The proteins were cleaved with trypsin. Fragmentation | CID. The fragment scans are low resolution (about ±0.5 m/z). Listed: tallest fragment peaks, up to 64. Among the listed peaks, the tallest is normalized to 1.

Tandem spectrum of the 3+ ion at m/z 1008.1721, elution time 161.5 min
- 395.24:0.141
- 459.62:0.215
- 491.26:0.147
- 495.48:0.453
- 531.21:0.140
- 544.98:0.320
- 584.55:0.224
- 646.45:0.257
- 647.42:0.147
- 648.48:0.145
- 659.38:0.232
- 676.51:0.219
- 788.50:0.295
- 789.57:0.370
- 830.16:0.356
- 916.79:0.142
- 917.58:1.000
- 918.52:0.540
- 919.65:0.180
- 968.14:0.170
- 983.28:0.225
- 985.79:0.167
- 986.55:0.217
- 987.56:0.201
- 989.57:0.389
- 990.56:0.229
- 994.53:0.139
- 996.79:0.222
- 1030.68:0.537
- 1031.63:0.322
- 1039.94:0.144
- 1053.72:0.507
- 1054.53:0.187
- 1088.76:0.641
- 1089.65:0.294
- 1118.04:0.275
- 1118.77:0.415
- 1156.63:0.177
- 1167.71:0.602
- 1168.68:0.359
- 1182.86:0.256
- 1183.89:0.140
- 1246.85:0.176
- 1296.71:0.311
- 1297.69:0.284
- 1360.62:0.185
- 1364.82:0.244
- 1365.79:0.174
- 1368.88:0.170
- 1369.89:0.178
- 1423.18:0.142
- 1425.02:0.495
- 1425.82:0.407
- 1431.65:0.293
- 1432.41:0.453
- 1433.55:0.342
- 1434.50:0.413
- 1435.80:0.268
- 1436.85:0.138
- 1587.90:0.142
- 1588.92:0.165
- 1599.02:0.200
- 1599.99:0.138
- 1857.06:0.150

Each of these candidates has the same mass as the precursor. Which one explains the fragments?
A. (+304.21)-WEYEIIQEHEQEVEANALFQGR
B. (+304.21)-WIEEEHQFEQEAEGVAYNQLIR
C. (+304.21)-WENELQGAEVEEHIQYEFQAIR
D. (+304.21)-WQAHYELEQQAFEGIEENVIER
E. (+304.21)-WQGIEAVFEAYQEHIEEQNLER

Final answer: E, (+304.21)-WQGIEAVFEAYQEHIEEQNLER.

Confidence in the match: 99%
Fragment matches: y5+ 659.38, y6+ 788.50, y7+ 917.58, y7++ 459.62, y8+ 1030.68, y9+ 1167.71, y9++ 584.55, y10+ 1296.71, y12+ 1587.90, y13++ 830.16, y15++ 968.14, b3+ 676.51, b4+ 789.57, b6+ 989.57, b6++ 495.48, b7+ 1088.76, b7++ 544.98, b9+ 1364.82, b10+ 1435.80, b11+ 1599.02, b15++ 1053.72, b17++ 1182.86, b18++ 1246.85, b20++ 1360.62, b21++ 1425.02, b6+ M+1 990.56, y8+ M+1 1031.63, b7+ M+1 1089.65, y9+ M+1 1168.68, y10+ M+1 1297.69, b9+ M+1 1365.79, b10+ M+1 1436.85, y12+ M+1 1588.92, b11+ M+1 1599.99